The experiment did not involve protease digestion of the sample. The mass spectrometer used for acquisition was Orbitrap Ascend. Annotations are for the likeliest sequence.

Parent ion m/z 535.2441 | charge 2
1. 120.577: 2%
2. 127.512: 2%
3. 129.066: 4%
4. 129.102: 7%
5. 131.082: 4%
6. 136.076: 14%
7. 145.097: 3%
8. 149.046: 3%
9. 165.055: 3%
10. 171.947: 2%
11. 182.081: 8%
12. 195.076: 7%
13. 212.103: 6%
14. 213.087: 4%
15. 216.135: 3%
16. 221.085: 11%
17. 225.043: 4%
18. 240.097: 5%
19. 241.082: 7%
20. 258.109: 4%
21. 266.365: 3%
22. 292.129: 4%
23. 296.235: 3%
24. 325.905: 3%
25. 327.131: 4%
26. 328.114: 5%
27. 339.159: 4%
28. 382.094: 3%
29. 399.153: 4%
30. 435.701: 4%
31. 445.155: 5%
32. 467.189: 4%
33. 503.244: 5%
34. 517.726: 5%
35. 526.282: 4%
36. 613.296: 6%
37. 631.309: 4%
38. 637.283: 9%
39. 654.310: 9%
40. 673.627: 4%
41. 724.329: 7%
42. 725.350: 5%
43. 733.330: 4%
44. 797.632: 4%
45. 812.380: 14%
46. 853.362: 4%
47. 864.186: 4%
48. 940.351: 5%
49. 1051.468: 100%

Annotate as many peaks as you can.
y1 +Y 182.08, y5 654.31, y6 +A 725.35, y7 +S 812.38, b2 +QE 258.11, b6 631.31, y2-H2O 292.13, y5-NH3 637.28, b2-H2O 240.10, b2-NH3 241.08, b3-H2O 327.13, b3-NH3 328.11, b4-NH3 399.15, b6-H2O 613.30, b8-H2O^2+ 435.70, imm Y 136.08

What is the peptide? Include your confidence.
QESASKEQY
Confidence in the match: 99%

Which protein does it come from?
Protein bicaudal D homolog 2 (BICD2, Q8TD16), residues 105 to 113.